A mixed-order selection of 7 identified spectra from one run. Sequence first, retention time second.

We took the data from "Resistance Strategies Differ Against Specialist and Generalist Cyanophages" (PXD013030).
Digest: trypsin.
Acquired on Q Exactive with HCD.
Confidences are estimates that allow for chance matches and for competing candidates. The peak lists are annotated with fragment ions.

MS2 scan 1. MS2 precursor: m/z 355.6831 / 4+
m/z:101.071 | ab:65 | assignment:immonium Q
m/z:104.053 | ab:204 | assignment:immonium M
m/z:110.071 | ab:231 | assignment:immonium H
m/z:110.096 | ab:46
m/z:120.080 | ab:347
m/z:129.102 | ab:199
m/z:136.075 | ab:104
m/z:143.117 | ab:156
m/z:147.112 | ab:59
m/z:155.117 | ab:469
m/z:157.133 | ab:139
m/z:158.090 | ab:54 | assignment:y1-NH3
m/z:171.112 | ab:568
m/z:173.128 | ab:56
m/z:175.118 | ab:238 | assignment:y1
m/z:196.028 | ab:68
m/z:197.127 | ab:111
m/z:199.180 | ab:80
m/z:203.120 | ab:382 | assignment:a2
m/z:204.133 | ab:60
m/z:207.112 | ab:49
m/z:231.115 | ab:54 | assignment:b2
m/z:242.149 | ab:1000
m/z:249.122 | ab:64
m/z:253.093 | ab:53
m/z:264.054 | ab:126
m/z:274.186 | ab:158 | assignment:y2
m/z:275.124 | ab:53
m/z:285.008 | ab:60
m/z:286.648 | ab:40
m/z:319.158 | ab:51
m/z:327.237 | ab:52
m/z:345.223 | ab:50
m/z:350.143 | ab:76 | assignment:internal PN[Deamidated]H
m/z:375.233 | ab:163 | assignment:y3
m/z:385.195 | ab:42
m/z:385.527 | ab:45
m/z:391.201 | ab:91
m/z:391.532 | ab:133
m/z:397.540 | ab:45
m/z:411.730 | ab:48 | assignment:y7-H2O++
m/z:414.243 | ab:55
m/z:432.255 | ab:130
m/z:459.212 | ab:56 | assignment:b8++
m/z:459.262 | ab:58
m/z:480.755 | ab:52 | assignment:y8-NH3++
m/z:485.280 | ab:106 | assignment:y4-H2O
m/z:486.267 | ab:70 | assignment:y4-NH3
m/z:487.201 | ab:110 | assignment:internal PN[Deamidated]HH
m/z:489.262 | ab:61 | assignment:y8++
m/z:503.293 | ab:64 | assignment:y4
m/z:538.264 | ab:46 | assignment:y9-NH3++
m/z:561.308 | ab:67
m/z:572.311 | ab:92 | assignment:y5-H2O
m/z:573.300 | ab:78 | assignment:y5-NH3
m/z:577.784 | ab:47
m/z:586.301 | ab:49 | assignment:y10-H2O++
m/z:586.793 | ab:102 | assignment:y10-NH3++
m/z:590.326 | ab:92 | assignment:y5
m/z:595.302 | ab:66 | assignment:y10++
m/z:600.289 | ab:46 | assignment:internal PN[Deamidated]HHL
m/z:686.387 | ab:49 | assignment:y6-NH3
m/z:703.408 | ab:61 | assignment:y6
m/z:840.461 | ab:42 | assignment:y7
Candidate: VMPN[Deamidated]HHLSQTVR
Conf.: fairly high
Competing matches: none close
Elution time: 72.0 minutes

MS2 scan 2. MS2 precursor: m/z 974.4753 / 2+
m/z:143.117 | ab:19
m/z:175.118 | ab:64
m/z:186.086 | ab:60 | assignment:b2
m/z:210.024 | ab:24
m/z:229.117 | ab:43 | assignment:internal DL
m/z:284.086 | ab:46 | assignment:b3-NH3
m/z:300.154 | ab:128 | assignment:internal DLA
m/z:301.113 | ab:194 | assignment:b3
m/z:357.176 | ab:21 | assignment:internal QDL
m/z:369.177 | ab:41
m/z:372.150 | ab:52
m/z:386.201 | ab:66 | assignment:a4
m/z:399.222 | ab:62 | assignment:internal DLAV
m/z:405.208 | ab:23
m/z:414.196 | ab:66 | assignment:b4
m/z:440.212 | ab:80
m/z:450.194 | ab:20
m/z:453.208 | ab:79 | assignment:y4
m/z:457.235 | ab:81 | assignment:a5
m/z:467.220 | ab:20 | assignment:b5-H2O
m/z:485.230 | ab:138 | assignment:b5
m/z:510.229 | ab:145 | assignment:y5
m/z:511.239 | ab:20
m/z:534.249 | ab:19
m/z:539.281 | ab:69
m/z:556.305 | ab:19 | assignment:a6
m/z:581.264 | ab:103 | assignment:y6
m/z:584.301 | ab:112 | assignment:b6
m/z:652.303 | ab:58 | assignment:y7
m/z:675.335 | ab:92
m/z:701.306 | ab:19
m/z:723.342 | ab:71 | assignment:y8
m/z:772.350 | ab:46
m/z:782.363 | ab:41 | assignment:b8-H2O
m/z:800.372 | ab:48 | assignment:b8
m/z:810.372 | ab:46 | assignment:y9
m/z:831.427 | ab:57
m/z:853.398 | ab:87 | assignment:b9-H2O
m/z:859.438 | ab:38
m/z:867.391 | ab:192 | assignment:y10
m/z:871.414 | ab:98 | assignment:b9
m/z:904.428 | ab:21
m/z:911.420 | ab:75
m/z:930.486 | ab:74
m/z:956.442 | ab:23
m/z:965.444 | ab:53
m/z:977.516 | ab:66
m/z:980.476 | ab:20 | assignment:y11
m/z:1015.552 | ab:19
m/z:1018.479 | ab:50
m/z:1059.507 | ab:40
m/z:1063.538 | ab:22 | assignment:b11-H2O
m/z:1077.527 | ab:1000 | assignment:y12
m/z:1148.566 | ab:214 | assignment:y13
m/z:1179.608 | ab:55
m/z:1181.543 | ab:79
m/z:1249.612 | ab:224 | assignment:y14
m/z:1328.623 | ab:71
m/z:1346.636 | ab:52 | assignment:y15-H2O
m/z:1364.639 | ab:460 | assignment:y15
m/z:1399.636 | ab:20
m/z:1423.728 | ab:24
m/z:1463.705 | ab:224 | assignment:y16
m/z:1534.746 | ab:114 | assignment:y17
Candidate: GQDLAVDTAPIGSAAAGPHAE
Conf.: high
Competing matches: none close
Elution time: 136.8 minutes

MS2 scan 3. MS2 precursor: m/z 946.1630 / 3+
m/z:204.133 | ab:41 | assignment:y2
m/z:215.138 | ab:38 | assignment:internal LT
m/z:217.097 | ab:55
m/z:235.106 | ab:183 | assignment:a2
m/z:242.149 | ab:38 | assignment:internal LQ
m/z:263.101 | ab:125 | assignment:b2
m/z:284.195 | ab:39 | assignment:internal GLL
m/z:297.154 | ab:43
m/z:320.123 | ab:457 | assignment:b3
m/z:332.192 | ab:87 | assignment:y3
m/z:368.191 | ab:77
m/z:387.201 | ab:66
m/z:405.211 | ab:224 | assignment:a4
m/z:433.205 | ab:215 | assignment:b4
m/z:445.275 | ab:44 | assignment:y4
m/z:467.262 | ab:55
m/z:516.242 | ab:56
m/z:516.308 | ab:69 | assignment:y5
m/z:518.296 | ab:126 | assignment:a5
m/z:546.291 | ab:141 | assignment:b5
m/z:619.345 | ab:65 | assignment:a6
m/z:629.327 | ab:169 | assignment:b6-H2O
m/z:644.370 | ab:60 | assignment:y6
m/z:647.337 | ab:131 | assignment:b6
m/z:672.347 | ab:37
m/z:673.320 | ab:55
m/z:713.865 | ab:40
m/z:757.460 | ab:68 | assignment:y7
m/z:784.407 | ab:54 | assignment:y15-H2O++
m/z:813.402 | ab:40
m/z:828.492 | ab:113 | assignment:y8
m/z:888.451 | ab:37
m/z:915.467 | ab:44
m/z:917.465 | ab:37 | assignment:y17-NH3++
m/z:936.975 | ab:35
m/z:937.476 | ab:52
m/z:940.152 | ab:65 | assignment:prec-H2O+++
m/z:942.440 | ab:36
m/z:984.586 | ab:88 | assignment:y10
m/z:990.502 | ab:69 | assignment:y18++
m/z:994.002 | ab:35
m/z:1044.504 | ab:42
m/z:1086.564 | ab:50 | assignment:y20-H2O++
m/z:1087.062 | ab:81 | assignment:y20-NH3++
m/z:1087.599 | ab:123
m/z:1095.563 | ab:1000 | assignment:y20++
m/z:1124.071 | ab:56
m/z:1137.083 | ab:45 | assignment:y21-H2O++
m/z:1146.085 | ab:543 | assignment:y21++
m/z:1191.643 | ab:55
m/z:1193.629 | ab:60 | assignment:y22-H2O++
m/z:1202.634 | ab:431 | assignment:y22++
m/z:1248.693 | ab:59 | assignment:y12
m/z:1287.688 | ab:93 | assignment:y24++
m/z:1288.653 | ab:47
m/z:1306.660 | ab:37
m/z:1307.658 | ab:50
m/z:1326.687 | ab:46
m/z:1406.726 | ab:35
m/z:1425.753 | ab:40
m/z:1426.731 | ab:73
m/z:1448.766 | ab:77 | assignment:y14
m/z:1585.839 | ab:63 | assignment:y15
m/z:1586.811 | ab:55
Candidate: N[Deamidated]FGLLTPIEQHHAETYGVALQALQGK
Conf.: high
Competing matches: none close
Elution time: 214.5 minutes

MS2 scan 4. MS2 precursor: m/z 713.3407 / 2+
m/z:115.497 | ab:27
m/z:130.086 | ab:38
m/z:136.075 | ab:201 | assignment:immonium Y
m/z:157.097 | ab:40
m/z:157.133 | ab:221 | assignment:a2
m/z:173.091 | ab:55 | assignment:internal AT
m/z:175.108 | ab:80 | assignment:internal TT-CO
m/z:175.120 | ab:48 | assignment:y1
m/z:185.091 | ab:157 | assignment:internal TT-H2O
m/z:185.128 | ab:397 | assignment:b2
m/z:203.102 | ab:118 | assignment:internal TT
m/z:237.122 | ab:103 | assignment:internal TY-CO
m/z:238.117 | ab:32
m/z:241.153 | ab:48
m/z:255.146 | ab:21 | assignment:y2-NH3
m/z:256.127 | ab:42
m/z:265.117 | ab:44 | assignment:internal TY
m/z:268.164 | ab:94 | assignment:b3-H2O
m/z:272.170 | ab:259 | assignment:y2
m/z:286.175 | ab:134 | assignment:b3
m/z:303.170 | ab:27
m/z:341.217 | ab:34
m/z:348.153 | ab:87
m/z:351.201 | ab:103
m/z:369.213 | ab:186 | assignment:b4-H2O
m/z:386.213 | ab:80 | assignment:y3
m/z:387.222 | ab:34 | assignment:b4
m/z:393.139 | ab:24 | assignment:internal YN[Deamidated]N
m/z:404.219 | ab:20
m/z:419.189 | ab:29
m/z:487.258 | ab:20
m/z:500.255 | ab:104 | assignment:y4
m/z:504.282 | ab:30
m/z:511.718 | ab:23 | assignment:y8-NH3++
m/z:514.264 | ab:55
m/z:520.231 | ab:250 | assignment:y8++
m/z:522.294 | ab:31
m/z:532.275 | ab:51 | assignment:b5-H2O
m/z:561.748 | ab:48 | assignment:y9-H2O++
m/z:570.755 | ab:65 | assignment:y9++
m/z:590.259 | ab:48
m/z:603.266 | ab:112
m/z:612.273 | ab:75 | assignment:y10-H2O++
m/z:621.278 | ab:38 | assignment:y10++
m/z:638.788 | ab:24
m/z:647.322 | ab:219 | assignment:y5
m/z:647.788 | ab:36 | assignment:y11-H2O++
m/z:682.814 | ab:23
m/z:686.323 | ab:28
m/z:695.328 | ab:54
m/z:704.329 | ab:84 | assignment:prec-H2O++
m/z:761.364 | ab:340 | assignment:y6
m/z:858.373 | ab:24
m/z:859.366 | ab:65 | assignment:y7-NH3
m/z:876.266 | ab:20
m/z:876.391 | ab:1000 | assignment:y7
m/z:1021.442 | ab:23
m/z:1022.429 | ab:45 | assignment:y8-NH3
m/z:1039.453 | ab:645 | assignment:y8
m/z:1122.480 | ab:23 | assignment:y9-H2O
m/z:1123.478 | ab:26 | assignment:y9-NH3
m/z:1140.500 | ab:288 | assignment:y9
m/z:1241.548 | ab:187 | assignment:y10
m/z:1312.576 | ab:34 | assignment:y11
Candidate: LATTYN[Deamidated]NFNNPR
Conf.: fairly high
Competing matches: none close
Elution time: 108.2 minutes

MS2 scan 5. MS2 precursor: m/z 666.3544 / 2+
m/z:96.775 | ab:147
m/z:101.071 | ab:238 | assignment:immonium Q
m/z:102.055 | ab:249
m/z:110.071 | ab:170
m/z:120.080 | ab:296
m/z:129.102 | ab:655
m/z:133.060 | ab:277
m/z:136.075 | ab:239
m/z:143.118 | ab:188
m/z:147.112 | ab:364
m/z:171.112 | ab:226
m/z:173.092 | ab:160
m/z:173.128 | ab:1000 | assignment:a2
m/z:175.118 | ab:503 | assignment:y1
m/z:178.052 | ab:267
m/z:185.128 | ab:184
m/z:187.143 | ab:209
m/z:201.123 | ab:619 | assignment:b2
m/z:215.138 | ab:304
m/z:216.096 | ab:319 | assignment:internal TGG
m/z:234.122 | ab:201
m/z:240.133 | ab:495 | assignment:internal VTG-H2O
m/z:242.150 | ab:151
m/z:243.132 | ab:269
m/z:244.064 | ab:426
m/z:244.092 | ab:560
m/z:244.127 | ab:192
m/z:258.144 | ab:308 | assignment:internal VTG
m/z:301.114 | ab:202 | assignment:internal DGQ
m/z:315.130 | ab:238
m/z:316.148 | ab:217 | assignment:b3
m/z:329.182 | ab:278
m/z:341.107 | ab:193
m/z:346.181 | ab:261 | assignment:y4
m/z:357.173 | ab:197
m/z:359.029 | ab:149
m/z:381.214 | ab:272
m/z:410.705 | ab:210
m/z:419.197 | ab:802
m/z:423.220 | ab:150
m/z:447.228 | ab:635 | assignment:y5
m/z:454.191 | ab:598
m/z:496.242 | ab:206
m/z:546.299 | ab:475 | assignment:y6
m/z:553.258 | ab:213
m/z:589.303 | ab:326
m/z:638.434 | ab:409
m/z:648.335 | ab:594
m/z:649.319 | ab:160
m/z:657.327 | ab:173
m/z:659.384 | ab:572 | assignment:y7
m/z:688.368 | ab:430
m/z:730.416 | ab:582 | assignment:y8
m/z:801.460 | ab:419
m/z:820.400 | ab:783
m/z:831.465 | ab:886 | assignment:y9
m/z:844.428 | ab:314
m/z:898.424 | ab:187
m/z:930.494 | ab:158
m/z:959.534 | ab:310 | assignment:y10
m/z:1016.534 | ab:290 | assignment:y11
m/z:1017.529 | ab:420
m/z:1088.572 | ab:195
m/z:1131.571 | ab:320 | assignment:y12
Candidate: SLDGQTALVTGGGR
Conf.: fairly high
Competing matches: none close
Elution time: 112.1 minutes

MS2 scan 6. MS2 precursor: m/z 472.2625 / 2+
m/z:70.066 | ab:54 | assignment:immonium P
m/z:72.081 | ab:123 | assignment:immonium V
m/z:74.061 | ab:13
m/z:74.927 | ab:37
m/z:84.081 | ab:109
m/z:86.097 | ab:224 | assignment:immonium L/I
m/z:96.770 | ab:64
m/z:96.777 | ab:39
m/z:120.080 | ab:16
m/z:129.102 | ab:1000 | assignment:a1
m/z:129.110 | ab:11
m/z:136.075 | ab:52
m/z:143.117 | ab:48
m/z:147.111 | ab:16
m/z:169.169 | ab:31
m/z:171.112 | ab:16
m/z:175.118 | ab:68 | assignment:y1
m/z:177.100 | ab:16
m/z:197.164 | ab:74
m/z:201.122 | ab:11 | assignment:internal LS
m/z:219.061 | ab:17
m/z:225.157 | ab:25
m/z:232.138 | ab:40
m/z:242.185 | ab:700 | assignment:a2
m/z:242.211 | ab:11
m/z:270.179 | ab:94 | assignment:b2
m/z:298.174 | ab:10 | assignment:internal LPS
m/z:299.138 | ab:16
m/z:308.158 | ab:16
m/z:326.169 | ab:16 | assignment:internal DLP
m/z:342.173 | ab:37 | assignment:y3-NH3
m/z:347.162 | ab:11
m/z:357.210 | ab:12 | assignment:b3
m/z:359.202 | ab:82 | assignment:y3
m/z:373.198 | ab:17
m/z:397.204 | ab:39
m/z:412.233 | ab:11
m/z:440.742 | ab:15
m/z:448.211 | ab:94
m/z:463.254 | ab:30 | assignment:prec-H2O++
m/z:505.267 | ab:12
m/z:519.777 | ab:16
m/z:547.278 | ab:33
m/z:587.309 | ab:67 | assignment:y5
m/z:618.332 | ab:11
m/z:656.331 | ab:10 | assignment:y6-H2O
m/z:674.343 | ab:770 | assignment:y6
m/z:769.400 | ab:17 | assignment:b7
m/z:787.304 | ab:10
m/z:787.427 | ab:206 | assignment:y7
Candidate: [Carbamidomethyl]-VLSDLPSR
Conf.: fairly high
Competing matches: none close
Elution time: 99.8 minutes

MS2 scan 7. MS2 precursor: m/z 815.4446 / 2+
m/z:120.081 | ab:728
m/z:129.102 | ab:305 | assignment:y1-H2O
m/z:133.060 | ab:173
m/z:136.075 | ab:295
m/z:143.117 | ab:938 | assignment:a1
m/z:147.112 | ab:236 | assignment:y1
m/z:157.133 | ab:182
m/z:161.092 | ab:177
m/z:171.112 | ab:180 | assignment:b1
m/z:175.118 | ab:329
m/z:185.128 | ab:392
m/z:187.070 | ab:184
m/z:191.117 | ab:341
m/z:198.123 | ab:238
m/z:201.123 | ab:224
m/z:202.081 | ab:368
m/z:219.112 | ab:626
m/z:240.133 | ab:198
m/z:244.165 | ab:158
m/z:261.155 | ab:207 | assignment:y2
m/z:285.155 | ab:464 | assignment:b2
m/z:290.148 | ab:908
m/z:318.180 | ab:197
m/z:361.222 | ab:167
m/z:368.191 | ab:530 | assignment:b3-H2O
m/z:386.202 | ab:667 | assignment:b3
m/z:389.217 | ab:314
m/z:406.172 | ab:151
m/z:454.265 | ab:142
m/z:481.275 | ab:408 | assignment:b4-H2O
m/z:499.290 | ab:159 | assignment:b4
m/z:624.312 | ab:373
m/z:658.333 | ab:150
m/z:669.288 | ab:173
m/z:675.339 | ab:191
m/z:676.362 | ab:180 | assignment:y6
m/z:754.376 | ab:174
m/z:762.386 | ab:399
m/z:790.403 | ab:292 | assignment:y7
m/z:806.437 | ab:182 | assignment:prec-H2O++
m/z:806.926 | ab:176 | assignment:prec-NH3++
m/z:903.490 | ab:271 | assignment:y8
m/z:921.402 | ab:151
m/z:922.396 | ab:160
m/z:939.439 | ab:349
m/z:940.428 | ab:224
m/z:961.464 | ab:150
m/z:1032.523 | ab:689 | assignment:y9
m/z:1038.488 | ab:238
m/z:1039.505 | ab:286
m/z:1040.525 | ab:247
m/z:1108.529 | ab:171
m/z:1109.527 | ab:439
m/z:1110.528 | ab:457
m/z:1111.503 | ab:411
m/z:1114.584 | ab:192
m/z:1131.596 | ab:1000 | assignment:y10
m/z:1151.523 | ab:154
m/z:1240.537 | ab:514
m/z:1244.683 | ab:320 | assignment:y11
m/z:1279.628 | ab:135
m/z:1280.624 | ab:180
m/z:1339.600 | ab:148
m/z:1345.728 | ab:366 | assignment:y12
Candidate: [Carbamidomethyl]-LNTIVELNSNTINK
Conf.: fairly high
Competing matches: none close
Elution time: 148.6 minutes